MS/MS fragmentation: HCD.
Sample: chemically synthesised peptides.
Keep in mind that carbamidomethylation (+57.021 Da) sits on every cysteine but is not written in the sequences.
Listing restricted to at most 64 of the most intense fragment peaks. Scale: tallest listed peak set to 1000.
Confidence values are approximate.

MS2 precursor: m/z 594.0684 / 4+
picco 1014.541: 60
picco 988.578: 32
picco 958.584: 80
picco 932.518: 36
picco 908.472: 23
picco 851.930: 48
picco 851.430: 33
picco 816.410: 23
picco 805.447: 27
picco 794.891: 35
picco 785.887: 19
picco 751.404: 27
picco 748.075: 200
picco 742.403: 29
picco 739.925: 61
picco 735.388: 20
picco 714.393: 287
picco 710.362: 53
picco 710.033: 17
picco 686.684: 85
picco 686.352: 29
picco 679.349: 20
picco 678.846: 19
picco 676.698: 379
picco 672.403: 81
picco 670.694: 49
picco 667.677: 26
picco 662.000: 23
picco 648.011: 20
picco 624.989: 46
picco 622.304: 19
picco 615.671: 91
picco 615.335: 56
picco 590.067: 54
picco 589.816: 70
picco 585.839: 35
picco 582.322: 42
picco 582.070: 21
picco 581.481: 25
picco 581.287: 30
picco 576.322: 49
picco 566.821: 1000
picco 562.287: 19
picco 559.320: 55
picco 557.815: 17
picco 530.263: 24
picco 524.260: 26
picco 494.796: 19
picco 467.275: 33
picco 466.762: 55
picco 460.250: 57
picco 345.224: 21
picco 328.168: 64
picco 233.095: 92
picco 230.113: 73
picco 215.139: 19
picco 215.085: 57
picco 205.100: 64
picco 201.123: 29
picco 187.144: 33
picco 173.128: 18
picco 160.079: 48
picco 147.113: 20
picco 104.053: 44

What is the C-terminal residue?
R = arginine.

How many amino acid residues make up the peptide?
Number of residues: 21.

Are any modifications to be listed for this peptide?
Nope.

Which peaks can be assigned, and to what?
676.698 (y18^3), 714.393 (y19^3), 748.075 (y20^3), 233.095 (b2), 615.671 (y16^3+i), 672.403 (y6), 230.113 (internal QT), 589.816 (parent-NH3^4), 328.168 (b3-H2O), 205.100 (a2), 739.925 (y13^2), 1014.541 (y18^2), 215.085 (b2-H2O), 460.250 (y4), 615.335 (y16^3), 559.320 (y5), 590.067 (parent-NH3^4+i), 851.930 (b15^2+i), 104.053 (immonium M), 794.891 (b14^2), 851.430 (b15^2), 187.144 (internal TL-CO), 805.447 (y14^2), 530.263 (b5), 345.224 (y3), 215.139 (internal TL), 785.887 (b14-H2O^2), 710.033 (b19^3)

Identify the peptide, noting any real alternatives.
1. MTLPSPHMPRPNQTILVDVAR: 0.99

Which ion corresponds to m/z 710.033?
That peak, m/z 710.033, is b19^3: the first 19 residues (MTLPSPHMPRPNQTILVDV), charge 3+.

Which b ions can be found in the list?
b2, b5, b14, b15 and b19.